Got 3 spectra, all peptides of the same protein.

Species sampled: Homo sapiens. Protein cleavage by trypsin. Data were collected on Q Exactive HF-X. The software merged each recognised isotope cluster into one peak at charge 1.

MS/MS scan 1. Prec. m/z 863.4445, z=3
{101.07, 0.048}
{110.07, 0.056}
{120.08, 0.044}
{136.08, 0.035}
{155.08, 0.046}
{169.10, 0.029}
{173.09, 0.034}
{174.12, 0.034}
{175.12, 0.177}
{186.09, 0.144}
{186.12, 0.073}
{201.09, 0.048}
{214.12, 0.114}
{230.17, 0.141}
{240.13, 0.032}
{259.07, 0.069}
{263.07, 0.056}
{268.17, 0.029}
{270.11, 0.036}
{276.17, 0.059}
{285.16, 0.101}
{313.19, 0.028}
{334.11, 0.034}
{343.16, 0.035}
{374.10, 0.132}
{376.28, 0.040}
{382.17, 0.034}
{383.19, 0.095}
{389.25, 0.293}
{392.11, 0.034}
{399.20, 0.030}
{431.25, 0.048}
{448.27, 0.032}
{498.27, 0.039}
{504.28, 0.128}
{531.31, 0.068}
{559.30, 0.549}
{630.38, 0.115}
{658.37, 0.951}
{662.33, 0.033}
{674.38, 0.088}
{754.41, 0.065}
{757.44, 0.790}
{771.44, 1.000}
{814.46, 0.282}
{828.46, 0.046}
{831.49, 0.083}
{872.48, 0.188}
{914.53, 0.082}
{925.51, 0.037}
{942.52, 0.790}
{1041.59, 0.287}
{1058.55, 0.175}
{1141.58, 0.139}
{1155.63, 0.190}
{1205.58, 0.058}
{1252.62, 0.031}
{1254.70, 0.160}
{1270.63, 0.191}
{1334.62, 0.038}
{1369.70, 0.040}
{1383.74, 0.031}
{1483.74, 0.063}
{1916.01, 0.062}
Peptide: (+229.16)-SNQVVGQVNVEM(+15.99)DATPGIDLTR - confident
Fragment annotation:
imm Q: 101.07
internal-PG: 155.08
internal-AT: 173.09
y1: 175.12
internal-GQ: 186.09
y3-H2O 2+: 186.12
internal-VN: 214.12
whole tag: 230.17
internal-M(+15.99)D: 263.07
internal-PGI: 268.17
y2: 276.17
internal-VGQ: 285.16
internal-VNV: 313.19
internal-M(+15.99)DA: 334.11
internal-NVE: 343.16
internal-EM(+15.99)D-H2O: 374.10
internal-PGID: 383.19
y3: 389.25
internal-EM(+15.99)D: 392.11
internal-GQVN: 399.20
b2: 431.25
y4: 504.28
a3: 531.31
b3: 559.30
a4: 630.38
b4: 658.37
y6: 674.38
y7-NH3: 754.41
b5: 757.44
y7: 771.44
b6: 814.46
y8: 872.48
a7: 914.53
b7: 942.52
b8: 1041.59
y10: 1058.55
y11-CH4SO: 1141.58
b9: 1155.63
y11: 1205.58
b10: 1254.70
y12-CH4SO: 1270.63
y12: 1334.62
y13-CH4SO: 1369.70
b11: 1383.74
y14-CH4SO: 1483.74

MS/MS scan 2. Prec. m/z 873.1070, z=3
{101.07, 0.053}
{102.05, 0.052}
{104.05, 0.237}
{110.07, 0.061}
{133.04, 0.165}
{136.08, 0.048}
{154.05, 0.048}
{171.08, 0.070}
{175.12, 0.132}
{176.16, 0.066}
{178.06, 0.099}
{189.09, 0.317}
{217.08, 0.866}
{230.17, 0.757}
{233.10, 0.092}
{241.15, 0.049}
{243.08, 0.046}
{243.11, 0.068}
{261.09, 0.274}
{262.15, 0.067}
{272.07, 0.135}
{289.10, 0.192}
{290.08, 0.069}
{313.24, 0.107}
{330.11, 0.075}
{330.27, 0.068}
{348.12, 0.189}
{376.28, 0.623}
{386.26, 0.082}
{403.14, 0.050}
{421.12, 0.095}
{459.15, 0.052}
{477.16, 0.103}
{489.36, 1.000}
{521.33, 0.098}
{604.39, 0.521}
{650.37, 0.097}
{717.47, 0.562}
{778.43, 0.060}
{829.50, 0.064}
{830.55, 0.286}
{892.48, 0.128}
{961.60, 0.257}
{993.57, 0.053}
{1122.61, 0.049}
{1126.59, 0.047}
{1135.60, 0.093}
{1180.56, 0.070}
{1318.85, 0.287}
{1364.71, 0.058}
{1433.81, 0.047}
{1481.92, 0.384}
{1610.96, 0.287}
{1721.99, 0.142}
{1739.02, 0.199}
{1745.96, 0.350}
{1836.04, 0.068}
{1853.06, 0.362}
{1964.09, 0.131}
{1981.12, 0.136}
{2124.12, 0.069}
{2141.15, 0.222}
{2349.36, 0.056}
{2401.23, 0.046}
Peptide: SEMEC(+57.02)QNQEYK(+229.16)MLLDIK(+229.16) - confident
Fragment annotation:
imm Q: 101.07
imm E: 102.05
imm M: 104.05
imm C(cam): 133.04
imm Y: 136.08
a2: 189.09
b2: 217.08
whole tag: 230.17
internal-EM-CO: 233.10
internal-EM-H2O: 243.08
internal-QN: 243.11
internal-EM: 261.09
internal-EC(+57.02)-H2O: 272.07
internal-C(+57.02)Q: 289.10
internal-EC(+57.02): 290.08
b3-H2O: 330.11
b3: 348.12
y1: 376.28
internal-C(+57.02)QN: 403.14
internal-MEC(+57.02): 421.12
b4-H2O: 459.15
b4: 477.16
y2: 489.36
internal-YK(+229.16): 521.33
y3: 604.39
internal-EYK(+229.16): 650.37
y4: 717.47
internal-QEYK(+229.16): 778.43
y5: 830.55
y6: 961.60
y14-H2O 2+: 1126.59
y14 2+: 1135.60
y7: 1318.85
y8: 1481.92
y9: 1610.96
y10-NH3: 1721.99
y10: 1739.02
y11-NH3: 1836.04
y11: 1853.06
y12-NH3: 1964.09
y12: 1981.12
y13-NH3: 2124.12
y13: 2141.15
y15: 2401.23

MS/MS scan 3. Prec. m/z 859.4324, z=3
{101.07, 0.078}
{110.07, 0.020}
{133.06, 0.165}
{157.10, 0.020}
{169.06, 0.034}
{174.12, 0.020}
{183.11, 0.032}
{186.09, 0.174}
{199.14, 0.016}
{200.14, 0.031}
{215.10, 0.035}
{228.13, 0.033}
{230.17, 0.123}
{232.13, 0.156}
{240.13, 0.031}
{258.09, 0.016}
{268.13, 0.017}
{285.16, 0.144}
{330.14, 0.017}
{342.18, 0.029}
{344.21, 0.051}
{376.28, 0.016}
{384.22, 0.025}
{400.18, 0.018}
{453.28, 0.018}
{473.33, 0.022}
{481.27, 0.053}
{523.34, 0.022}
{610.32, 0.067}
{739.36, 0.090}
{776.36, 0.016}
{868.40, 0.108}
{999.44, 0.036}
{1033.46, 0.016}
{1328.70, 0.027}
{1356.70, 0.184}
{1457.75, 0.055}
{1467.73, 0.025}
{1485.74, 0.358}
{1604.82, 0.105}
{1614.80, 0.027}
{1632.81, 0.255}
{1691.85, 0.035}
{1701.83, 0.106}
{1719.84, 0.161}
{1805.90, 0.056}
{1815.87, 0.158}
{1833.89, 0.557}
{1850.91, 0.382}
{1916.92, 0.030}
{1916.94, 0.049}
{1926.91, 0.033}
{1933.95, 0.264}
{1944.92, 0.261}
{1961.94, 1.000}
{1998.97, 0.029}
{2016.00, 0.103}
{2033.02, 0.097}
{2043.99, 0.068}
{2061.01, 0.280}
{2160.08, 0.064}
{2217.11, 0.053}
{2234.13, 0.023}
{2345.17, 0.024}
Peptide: (+229.16)-NHEEEMK(+229.16)EFSNQVVGQVN - confident
Fragment annotation:
imm Q: 101.07
imm H: 110.07
y1: 133.06
internal-VG: 157.10
internal-GQ: 186.09
internal-VV: 199.14
internal-QV-CO: 200.14
y2-NH3: 215.10
internal-QV: 228.13
whole tag: 230.17
y2: 232.13
internal-VGQ: 285.16
internal-SNQ: 330.14
y3-H2O: 342.18
b1: 344.21
internal-QVVG: 384.22
y4-NH3: 400.18
a2: 453.28
b2: 481.27
b3: 610.32
b4: 739.36
b5: 868.40
b6: 999.44
a7: 1328.70
b7: 1356.70
a8: 1457.75
b8-H2O: 1467.73
b8: 1485.74
a9: 1604.82
b9-H2O: 1614.80
b9: 1632.81
a10: 1691.85
b10-H2O: 1701.83
b10: 1719.84
a11: 1805.90
b11-H2O: 1815.87
b11: 1833.89
a12: 1933.95
b12-NH3: 1944.92
b12: 1961.94
a13: 2033.02
b13-NH3: 2043.99
b13: 2061.01
b14: 2160.08
b15: 2217.11
b16: 2345.17

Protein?
Keratin, type I cytoskeletal 13 (KRT13, P13646).

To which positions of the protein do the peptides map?
NHEEEMKEFSNQVVGQVN (242-259), SNQVVGQVNVEMDATPGIDLTR (251-272), SEMECQNQEYKMLLDIK (379-395).

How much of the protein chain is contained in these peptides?
48 of 458 residues, which is 10%.